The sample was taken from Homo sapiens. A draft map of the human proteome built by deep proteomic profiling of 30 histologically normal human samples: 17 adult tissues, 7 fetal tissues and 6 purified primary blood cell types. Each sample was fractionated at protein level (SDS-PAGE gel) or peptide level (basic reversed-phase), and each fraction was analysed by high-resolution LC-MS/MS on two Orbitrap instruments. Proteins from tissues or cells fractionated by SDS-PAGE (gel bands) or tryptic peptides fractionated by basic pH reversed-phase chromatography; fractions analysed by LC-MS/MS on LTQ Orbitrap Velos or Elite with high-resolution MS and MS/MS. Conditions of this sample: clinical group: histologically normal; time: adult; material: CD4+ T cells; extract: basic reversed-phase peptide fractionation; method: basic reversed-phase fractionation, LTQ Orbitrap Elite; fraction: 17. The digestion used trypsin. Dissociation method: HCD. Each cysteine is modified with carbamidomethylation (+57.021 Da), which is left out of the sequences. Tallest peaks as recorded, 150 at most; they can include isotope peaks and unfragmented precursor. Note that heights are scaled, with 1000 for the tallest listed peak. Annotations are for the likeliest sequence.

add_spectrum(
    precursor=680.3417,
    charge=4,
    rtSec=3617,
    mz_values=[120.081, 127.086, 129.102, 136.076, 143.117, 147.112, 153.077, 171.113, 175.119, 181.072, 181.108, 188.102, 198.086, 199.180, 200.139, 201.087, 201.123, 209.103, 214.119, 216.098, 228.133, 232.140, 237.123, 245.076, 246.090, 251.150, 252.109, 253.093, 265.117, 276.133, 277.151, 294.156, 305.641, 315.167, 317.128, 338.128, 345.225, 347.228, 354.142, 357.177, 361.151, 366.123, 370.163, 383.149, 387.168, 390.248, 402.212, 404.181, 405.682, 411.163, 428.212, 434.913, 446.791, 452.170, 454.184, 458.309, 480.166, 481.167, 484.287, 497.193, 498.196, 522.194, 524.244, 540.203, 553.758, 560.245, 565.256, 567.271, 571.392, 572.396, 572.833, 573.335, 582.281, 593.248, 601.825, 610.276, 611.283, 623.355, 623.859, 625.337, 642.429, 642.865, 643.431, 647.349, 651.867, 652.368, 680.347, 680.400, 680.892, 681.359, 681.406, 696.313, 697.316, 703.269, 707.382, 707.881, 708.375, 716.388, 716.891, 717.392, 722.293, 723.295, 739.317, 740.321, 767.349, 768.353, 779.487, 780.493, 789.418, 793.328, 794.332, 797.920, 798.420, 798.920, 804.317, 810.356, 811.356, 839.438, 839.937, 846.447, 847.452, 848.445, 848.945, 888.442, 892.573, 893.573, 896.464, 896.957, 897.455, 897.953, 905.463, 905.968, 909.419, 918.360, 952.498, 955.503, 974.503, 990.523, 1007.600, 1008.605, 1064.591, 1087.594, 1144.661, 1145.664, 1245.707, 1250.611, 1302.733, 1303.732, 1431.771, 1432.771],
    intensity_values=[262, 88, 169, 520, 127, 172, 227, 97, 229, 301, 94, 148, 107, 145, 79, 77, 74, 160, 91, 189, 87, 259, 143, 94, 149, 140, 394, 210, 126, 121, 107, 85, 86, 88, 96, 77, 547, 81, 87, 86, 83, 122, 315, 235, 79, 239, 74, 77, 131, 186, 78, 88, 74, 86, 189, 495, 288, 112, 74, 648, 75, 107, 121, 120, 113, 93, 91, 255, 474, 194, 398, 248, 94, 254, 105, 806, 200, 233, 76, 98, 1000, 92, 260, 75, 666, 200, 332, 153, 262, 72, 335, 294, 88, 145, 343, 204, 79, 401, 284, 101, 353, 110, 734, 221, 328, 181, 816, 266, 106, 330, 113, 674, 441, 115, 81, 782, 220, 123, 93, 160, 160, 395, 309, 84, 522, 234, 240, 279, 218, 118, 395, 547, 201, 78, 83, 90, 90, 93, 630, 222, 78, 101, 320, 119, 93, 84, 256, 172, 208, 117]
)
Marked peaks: y1 +R (175.119), y2 +G (232.140), y3 +L (345.225), y4 +I (458.309), y5 +L (571.392), y6 +A (642.429), y7 +H (779.487), y7++ (390.248), y8 +I (892.573), y8++ (446.791), y9 +D (1007.600), y10 +H (1144.661), y10++ (572.833), y11 +T (1245.707), y11++ (623.355), y12 +G (1302.733), y12++ (651.867), y12+++ (434.913), y13 +E (1431.771), y13++ (716.388), y14++ +Y (797.920), y15++ +T (848.445), y16++ +N (905.463), y18++ +AV (990.523), b1 +[Carbamyl]-H (181.072), b2 +A (252.109), b3 +M (383.149), b4 +N (497.193), b5 +L (610.276), b5++ (305.641), b6 +E (739.317), b6++ (370.163), b7 +A (810.356), b7++ (405.682), b8 +V (909.419), y12-H2O++ (642.865), y13-H2O++ (707.382), y15-H2O++ (839.438), y16-H2O++ (896.464), b4-NH3 (480.166), b5-NH3 (593.248), b6-NH3 (722.293), b7-NH3 (793.328), b10-H2O++ (553.758), a1 (153.077), a5 (582.281), int AV-CO (143.117), int AV (171.113), int HA-CO (181.108), int NT-CO (188.102), int NT-H2O (198.086), int NL-CO (200.139), int EA (201.087), int HA (209.103), int VN (214.119), int NT (216.098), int NL (228.133), int TY-CO (237.123), int MN (246.090), int IH (251.150), int HD (253.093), int TY (265.117), int VNT (315.167), int AMN (317.128), int THD (354.142), int NLE (357.177), int GTHD (411.163), int NLEA (428.212), imm(Y) (136.076), b4-NH3 isotope (481.167), b4 isotope (498.196), y5 isotope (572.396), y10++ isotope (573.335), b5 isotope (611.283), y11++ isotope (623.859), y6 isotope (643.431), y12++ isotope (652.368), y13-H2O++ isotope (707.881), y13++ isotope (716.891), y13++ 2nd isotope (717.392), b6-NH3 isotope (723.295), b6 isotope (740.321), y7 isotope (780.493), b7-NH3 isotope (794.332), y14++ isotope (798.420), y14++ 2nd isotope (798.920), b7 isotope (811.356), y15-H2O++ isotope (839.937), y15++ isotope (848.945), y8 isotope (893.573), y16++ isotope (905.968), y9 isotope (1008.605), y10 isotope (1145.664), y12 isotope (1303.732), y13 isotope (1432.771)
ID: [Carbamyl]-HAMNLEAVNTYEGTHDIHALILGR
Estimated confidence: 0.99
Competing matches: none found
Mods: carbamylation on the N-terminus
Elemental formula: C117H184N36O37S
Matched intensity: 77%
From protein: Glutaryl-CoA dehydrogenase, mitochondrial (GCDH, Q92947)
Residues: 403-426
Protein's organism: Homo sapiens
Precursor neutral mass: 2717.338 Da